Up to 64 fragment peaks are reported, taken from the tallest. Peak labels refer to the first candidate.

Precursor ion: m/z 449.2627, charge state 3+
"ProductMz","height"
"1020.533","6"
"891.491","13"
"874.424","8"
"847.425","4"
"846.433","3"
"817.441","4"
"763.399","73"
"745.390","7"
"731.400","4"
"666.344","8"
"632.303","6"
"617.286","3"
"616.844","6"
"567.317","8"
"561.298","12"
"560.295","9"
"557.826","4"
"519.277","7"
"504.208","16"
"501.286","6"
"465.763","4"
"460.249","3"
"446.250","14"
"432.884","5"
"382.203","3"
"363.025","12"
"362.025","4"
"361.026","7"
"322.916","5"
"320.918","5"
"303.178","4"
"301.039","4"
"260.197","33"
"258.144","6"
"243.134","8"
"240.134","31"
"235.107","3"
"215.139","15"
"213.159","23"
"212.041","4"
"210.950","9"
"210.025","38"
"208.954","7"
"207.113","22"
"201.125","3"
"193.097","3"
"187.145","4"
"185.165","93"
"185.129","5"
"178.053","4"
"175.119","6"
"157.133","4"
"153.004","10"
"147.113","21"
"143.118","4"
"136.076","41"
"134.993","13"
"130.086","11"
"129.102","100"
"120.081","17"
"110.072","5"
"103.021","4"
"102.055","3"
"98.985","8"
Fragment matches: 147.113 = y1+ +K, 260.197 = y2+ +L, 519.277 = y5+ +GSD, 666.344 = y6+ +F, 763.399 = y7+ +P, 382.203 = y7++, 891.491 = y8+ +K, 446.250 = y8++, 1020.533 = y9+ +E, 567.317 = y10++ +I, 616.844 = y11++ +V, 213.159 = b2+ +LV, 129.102 = y1-H2O+, 130.086 = y1-NH3+, 745.390 = y7-H2O+, 185.165 = a2+, 215.139 = int IE-CO, 240.134 = int EK-H2O, 243.134 = int IE, 258.144 = int EK, 504.208 = int PFGSD, 102.055 = imm. E, 120.081 = imm. F
Match: LVIEKPFGSDLK (99%)
Precursor error: +0.7 ppm; Share of listed intensity explained: 62%

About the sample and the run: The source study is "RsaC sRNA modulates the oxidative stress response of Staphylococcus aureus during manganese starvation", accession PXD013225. Origin (species): Staphylococcus aureus. Experimental condition: material: cytoplasmic proteins; method: label-free nanoLC-MS/MS. The proteins were cleaved with trypsin.